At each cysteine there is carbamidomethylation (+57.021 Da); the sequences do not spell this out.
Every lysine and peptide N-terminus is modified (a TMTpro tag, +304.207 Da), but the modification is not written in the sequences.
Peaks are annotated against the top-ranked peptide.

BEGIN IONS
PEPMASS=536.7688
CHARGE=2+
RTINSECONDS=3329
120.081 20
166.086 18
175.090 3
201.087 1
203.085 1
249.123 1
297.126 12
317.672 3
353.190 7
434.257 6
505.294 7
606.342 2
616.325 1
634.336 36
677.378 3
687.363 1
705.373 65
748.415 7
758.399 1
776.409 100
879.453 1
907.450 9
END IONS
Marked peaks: 166.09 y1 +F, 297.13 y2 +M, 434.26 b1 +E, 505.29 b2 +A, 634.34 b3 +E, 705.37 b4 +A, 776.41 b5 +A, 907.45 b6 +M, 616.33 b3-H2O, 687.36 b4-H2O, 758.40 b5-H2O, 606.34 a3, 677.38 a4, 748.42 a5, 879.45 a6, 175.09 internal AM-CO, 201.09 internal AE, 203.09 internal AM, 120.08 F immonium
Ranking:
1. EAEAAMF - secure
Calculated mass: 1071.5231 Da; Mass error: -0.1 ppm; Backbone bonds with an ion: 6 of 6; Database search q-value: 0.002; Protein's organism: Mus musculus; Measured neutral mass: 1071.523 Da; Cleavage: one end was not made by the enzyme

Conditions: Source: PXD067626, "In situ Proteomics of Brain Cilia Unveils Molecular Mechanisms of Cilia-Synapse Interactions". The sample originates from Mus musculus. Conditions of this sample: extract: streptavidin-enriched biotinylated proteins; fraction: fraction 1. Protein digestion was performed with trypsin. Peptide fragmentation: HCD.